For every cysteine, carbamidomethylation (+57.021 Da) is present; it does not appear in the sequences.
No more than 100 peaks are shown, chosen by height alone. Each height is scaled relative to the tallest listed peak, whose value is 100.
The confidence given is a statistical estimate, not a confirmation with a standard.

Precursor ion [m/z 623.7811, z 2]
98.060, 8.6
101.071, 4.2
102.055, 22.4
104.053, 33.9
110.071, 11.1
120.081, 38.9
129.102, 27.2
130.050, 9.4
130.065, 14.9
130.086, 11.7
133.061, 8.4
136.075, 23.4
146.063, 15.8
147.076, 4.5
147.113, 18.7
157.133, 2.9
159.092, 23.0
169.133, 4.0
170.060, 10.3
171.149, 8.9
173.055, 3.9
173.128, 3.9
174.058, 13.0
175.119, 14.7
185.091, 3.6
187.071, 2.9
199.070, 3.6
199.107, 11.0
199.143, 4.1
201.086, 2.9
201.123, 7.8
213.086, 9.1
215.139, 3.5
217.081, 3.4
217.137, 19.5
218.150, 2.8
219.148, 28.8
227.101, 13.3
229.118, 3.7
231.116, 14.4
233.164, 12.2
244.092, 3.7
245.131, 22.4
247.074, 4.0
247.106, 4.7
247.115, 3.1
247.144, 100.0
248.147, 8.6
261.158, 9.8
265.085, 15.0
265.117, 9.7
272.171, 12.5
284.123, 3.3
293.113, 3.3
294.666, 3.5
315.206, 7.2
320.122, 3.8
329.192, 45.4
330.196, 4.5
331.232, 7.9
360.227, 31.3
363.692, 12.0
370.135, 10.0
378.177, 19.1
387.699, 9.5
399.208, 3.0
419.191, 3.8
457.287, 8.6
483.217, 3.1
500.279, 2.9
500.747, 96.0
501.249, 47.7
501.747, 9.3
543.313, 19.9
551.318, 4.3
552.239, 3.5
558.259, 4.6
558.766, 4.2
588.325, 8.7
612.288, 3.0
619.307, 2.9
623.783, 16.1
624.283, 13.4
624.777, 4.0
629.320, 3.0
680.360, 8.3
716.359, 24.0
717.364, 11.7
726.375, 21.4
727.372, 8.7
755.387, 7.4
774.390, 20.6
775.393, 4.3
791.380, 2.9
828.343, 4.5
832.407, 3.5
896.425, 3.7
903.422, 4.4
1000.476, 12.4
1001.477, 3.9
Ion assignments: 500.75 [y9++] | 501.25 [y9++ M+1] | 329.19 [y3] | 104.05 [imm(M)] | 102.06 [imm(E)] | 774.39 [y7] | 623.78 [precursor++] | 175.12 [y1] | 624.28 [precursor++ M+1] | 1000.48 [y9] | 387.70 [y7++] | 501.75 [y9++ M+2] | 588.33 [y5] | 457.29 [y4] | 558.26 [y10++] | 330.20 [y3 M+1] | 903.42 [y8] | 775.39 [y7 M+1] | 247.07 [b2] | 1001.48 [y9 M+1] | 294.67 [y5++] | 284.12 [int. PEG]
ID: MDPEGEMKPGR (99%)
PTMs: none | Calculated monoisotopic mass: 1245.5482 Da | Precursor mass error: -0.4 ppm | Share of listed intensity explained: 31% | Cleavages seen: 8 of 10 | From protein: Activated RNA polymerase II transcriptional coactivator p15 (SUB1, P53999) | Organism: Homo sapiens | Order not fixed by the main ion series: G5-E6, P9-G10

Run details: Sample: Homo sapiens. The sample: strain: K562; treatment: none (nuclear proteome); extract: nuclear extract, FASP digest; method: label-free, SAX fractionation; fraction: SAX pH 3. Fragmented by HCD.